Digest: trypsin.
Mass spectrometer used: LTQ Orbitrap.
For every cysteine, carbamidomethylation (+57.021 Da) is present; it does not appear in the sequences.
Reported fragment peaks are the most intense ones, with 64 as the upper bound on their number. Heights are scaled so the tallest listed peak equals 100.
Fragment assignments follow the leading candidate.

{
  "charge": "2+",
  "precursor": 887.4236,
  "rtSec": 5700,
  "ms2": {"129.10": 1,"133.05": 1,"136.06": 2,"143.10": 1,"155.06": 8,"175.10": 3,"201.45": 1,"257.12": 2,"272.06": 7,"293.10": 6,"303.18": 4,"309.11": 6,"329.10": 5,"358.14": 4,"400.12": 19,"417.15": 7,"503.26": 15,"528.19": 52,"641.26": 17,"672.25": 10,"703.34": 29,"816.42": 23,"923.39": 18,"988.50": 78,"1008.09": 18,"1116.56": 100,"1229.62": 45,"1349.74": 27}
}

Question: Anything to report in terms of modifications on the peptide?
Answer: No, nothing to report.

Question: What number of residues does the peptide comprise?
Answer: It contains 15 residues.

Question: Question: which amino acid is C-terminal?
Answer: Arginine, i.e. R.

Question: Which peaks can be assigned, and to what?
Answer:
- y2, 303.18
- b3-NH3, 400.12
- b3, 417.15
- y4, 503.26
- b4-NH3, 528.19
- b5-NH3, 641.26
- y6, 703.34
- y7, 816.42
- y9, 988.50
- y10, 1116.56
- y11, 1229.62

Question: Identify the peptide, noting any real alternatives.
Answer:
1. QCQQLQTAIAEAEQR 99%

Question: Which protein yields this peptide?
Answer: Keratin, type II cytoskeletal 79 (KRT79, Q5XKE5), residues 382 to 396.